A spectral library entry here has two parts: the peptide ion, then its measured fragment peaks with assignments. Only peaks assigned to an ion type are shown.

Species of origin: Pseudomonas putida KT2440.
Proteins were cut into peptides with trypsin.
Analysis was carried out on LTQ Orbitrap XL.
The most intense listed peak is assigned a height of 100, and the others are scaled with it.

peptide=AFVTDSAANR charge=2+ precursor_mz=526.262
{120.081, 46.3%} F immonium
{175.119, 22.1%} y1
{191.118, 100.0%} a2
{201.123, 9.9%} int(VT)
{219.113, 98.8%} b2
{518.267, 28.5%} y5
{633.295, 33.6%} y6
{734.341, 89.3%} y7
{833.410, 44.3%} y8
Reliability: 99%